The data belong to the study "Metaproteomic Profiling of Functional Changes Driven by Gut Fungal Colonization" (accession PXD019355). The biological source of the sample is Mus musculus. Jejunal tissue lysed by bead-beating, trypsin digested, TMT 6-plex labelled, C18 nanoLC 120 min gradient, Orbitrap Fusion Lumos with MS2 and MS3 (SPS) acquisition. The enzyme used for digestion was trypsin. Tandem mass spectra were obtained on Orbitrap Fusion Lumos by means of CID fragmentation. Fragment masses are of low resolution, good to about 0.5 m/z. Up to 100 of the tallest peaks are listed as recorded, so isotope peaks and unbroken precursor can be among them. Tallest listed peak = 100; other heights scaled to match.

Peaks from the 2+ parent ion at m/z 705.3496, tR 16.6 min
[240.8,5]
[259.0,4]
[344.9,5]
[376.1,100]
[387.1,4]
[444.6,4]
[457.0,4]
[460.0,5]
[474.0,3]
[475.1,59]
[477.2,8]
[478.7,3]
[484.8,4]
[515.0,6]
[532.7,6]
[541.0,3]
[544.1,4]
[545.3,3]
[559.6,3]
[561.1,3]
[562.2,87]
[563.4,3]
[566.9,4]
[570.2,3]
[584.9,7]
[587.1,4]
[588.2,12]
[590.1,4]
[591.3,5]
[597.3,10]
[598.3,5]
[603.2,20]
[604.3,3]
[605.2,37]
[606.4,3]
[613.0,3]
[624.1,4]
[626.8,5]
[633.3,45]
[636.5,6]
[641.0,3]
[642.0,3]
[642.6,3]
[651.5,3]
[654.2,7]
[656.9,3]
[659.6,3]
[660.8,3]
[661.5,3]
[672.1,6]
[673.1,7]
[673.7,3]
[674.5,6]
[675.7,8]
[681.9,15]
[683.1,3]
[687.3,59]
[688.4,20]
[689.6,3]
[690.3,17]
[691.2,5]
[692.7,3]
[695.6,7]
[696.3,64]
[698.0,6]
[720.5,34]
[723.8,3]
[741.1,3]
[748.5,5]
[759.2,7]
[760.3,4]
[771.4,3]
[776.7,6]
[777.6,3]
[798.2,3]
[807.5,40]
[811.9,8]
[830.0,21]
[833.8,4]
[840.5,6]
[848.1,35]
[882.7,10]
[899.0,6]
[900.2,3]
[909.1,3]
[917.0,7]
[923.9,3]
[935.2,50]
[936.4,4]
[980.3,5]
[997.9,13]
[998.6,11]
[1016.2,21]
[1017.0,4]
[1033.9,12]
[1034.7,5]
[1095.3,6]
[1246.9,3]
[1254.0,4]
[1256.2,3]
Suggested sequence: SEEEQSSASVK[+229.1629] [secure]
Theoretical neutral mass: 1408.6885 Da
Explained intensity: 56%
Backbone bonds with an ion: 6 of 10
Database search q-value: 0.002
From protein: Heterogeneous nuclear ribonucleoproteins C1/C2 (Hnrnpc, Q9Z204)
Residues: 241-251
Organism: Mus musculus
Measured neutral mass: 1408.685 Da
Stretches of unproven order: S1-E2, E3-Q5, S9-V10
Peak annotations:
y(1)+: 376.1
y(3)+: 562.2
y(4)+: 633.3
y(5)+: 720.5
y(6)+: 807.5
y(9)++: 597.3
b(5)+: 603.2
b(6)+: 690.3
b(8)+: 848.1
y(9)-H2O++: 588.2
b(4)-H2O+: 457.0
b(6)-H2O+: 672.1
b(6)-NH3+: 673.1
b(7)-H2O+: 759.2
b(10)-H2O+: 1016.2
b(4)+ or y(2)+: 475.1
b(9)+ or y(7)+: 935.2
prec-H2O++: 696.3
y(3)+ iso1: 563.4
b(5)+ iso1: 604.3
b(6)+ iso1: 691.2
b(10)-H2O+ iso1: 1017.0